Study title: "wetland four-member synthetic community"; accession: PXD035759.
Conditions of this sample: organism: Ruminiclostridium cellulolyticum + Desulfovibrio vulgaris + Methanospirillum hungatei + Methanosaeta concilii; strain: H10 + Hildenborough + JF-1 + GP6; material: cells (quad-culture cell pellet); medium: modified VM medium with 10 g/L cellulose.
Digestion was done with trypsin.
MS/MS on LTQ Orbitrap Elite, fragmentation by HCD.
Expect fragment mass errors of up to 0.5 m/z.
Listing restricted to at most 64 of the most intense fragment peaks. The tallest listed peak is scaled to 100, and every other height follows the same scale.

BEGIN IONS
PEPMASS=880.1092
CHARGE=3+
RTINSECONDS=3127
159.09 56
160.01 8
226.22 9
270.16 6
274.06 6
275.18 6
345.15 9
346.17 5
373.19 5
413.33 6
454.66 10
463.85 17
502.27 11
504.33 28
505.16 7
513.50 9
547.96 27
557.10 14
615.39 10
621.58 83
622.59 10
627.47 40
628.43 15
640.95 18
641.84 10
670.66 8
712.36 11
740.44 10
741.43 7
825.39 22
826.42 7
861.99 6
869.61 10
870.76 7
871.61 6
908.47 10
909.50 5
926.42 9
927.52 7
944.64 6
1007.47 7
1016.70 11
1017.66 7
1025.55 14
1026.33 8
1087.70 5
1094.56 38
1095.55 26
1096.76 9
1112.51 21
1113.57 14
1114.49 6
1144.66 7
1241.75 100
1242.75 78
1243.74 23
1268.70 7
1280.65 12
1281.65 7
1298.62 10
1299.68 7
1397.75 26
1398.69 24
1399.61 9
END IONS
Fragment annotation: 275.18: y2 +QK | 627.47: y6 | 740.44: y7 +I | 869.61: y8 +E | 1016.70: y9 +F | 1087.70: y10 +A | 1144.66: y11 +G | 1241.75: y12 +P | 621.58: y12 2+ | 712.36: b7 | 825.39: b8 +I | 413.33: b8 2+ | 926.42: b9 +T | 463.85: b9 2+ | 1025.55: b10 +V | 513.50: b10 2+ | 1112.51: b11 +S | 557.10: b11 2+ | 1298.62: b12 +W | 1397.75: b13 +V | 908.47: b9-H2O | 1007.47: b10-H2O | 1094.56: b11-H2O | 1280.65: b12-H2O | 640.95: b12-H2O 2+ | 159.09: imm(W) | 628.43: y6 isotope | 826.42: b8 isotope | 870.76: y8 isotope | 909.50: b9-H2O isotope | 927.52: b9 isotope | 1017.66: y9 isotope | 1095.55: b11-H2O isotope | 1113.57: b11 isotope | 1242.75: y12 isotope | 1281.65: b12-H2O isotope | 1299.68: b12 isotope | 1398.69: b13 isotope
Proposed peptide: HGADESDITVSWVPGAFEIPIAAQK - 99%
Molecular formula: C119H180N30O38
Calculated monoisotopic mass: 2637.3075 Da
Intensity explained: 75%
Bond coverage: 14 of 24
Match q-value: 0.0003
Protein match: 6,7-dimethyl-8-ribityllumazine synthase (ribH, B8I3K7)
Species: Ruminiclostridium cellulolyticum
Observed mass: 2637.306 Da
Order not shown by the fragments: H1-D7, P20-A23, Q24-K25